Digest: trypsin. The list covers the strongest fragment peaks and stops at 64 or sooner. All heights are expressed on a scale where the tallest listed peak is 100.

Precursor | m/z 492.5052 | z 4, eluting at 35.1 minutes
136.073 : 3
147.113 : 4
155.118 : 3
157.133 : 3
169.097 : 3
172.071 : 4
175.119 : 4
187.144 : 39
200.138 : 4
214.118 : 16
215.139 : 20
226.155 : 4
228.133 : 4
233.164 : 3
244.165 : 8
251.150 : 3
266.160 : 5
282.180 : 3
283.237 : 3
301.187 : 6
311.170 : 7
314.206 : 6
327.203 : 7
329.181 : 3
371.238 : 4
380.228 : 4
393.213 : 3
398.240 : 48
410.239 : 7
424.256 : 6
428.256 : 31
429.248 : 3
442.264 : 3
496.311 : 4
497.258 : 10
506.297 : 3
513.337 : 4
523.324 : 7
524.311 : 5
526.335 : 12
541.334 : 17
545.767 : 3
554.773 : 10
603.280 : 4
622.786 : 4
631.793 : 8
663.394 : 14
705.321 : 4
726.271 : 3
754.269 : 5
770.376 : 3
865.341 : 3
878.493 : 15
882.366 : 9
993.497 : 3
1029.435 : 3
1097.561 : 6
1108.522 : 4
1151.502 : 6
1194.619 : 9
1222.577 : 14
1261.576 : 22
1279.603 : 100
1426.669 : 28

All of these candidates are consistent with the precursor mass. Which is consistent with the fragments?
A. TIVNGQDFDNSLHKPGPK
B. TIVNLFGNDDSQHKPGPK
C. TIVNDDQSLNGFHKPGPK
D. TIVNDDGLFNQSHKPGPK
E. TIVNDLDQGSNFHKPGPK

B: TIVNLFGNDDSQHKPGPK. Series b and y, matched ions: 10 for A, 17 for B, 10 for C, 11 for D and 10 for E.

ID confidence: 0.99
Matched peaks:
1279.603 y12
398.240 y4
187.144 a2
428.256 b4
1426.669 y13
1261.576 y12-H2O
215.139 b2
541.334 b5
214.118 internal VN
878.493 y8
663.394 y6
1222.577 y11
526.335 y5
554.773 y10 2+
497.258 y9 2+
244.165 y2
631.793 y12-NH3 2+
523.324 b5-H2O
327.203 internal IVN
410.239 b4-H2O
314.206 b3
301.187 y3
524.311 b5-NH3
266.160 internal HK
172.071 internal GN
147.113 y1
200.138 internal NL-CO
380.228 y4-H2O
226.155 y2-H2O
513.337 a5
228.133 internal NL
603.280 y11-NH3 2+
705.321 y13-NH3 2+
770.376 y14 2+
545.767 y10-H2O 2+